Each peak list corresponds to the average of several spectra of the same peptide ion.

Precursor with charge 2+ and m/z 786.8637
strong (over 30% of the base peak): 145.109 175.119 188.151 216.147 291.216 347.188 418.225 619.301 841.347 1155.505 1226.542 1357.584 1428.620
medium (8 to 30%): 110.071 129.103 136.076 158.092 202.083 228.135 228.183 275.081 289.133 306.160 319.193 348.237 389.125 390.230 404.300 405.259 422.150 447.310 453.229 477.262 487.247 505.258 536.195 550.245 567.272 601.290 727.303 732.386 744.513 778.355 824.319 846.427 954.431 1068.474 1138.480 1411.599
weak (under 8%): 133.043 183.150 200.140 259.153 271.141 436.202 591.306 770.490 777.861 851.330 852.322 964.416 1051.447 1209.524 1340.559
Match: [iTRAQ4plex]-AMASNINC[Carbamidomethyl]NFMR
Confidence: firm, 99%
Molecular formula: C61[13C]3H105N20[15N]O19S3 | Explained intensity: 78%
Annotated peaks: {"175.119": "y1+", "306.160": "y2+", "453.229": "y3+", "567.272": "y4+", "727.303": "y5+", "841.347": "y6+", "954.431": "y7+", "1068.474": "y8+", "1155.505": "y9+", "1226.542": "y10+", "1357.584": "y11+", "216.147": "b1+", "347.188": "b2+", "418.225": "b3+", "505.258": "b4+", "619.301": "b5+", "732.386": "b6+", "846.427": "b7+", "158.092": "y1-NH3+", "289.133": "y2-NH3+", "436.202": "y3-NH3+", "550.245": "y4-NH3+", "824.319": "y6-NH3+", "1051.447": "y8-NH3+", "1138.480": "y9-NH3+", "1209.524": "y10-NH3+", "1340.559": "y11-NH3+", "487.247": "b4-H2O+", "601.290": "b5-H2O+", "188.151": "a1+", "319.193": "a2+", "390.230": "a3+", "477.262": "a4+", "591.306": "a5+", "777.861": "prec-H2O++", "778.355": "prec-NH3++", "200.140": "internal NI-CO", "202.083": "internal SN", "228.135": "internal NI", "275.081": "internal NC[Carbamidomethyl]", "389.125": "internal NC[Carbamidomethyl]N", "422.150": "internal C[Carbamidomethyl]NF", "536.195": "internal NC[Carbamidomethyl]NF", "133.043": "imm(C(cam))", "145.109": "whole tag"}

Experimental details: The biological source of the sample is Plasmodium falciparum. Frag. method: HCD.